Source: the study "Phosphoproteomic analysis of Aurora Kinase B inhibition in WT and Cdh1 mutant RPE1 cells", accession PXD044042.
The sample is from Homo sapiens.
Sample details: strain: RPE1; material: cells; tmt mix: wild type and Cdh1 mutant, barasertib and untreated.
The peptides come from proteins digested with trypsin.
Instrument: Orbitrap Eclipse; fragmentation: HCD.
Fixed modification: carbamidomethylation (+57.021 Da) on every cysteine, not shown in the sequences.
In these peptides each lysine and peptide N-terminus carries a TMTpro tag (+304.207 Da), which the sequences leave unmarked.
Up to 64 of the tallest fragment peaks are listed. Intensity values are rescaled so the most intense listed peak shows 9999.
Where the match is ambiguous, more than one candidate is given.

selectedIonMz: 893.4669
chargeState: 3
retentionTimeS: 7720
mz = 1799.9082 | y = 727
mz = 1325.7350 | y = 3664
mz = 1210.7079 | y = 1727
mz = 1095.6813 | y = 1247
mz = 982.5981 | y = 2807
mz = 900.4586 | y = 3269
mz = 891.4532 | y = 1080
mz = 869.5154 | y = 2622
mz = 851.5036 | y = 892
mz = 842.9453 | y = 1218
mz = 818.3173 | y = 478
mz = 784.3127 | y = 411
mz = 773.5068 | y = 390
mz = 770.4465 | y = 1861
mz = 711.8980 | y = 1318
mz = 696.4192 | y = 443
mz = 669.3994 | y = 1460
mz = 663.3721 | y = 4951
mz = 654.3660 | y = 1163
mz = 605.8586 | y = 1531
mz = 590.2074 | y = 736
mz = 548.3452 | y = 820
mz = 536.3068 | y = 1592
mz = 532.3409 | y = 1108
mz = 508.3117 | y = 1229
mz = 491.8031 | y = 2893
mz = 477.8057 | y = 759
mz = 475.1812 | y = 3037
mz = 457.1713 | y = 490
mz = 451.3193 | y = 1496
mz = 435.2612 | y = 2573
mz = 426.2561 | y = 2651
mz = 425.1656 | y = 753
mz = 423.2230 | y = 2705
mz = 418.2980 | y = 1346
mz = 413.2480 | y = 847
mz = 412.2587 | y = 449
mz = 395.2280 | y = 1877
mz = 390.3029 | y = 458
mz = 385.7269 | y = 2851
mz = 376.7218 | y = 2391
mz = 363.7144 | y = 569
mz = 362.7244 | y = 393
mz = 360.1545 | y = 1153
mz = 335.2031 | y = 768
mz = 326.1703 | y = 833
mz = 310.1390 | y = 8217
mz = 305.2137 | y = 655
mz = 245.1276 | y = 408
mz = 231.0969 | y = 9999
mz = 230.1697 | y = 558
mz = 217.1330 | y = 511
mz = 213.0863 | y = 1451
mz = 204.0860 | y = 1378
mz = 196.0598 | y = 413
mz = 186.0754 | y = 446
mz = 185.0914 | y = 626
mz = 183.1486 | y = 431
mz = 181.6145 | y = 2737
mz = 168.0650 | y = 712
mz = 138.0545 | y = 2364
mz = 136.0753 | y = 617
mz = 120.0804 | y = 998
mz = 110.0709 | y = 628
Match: INHTVILDDPFDDPPDLLIPD
Conf.: 99%
Mods: only the fixed ones; Chemical formula: C116[13C]7H189N25[15N]2O39; Calculated mass: 2677.3812 Da; Intensity explained: 80%; Bonds covered: 13 of 20; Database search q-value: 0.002; Observed mass: 2677.379 Da
Annotated peaks:
| m/z | ion |
|---|---|
| 231.10 | y2 |
| 418.30 | b1 |
| 532.34 | b2 |
| 669.40 | b3 |
| 335.20 | b3++ |
| 770.45 | b4 |
| 385.73 | b4++ |
| 869.52 | b5 |
| 435.26 | b5++ |
| 982.60 | b6 |
| 491.80 | b6++ |
| 1095.68 | b7 |
| 548.35 | b7++ |
| 1210.71 | b8 |
| 605.86 | b8++ |
| 1325.74 | b9 |
| 663.37 | b9++ |
| 711.90 | b10++ |
| 842.95 | b12++ |
| 1799.91 | b13 |
| 900.46 | b13++ |
| 213.09 | y2-H2O |
| 326.17 | y3-H2O |
| 376.72 | b4-H2O++ |
| 851.50 | b5-H2O |
| 426.26 | b5-H2O++ |
| 654.37 | b9-H2O++ |
| 891.45 | b13-H2O++ |
| 390.30 | a1 |
| 217.13 | int. PF-CO |
| 245.13 | int. PF |
| 310.14 | int. DPP |
| 360.15 | int. DPF |
| 423.22 | int. PPDL |
| 425.17 | int. DDPP |
| 475.18 | int. DDPF |
| 536.31 | int. PPDLL |
| 110.07 | immonium H |
| 120.08 | immonium F |
| 305.21 | whole tag |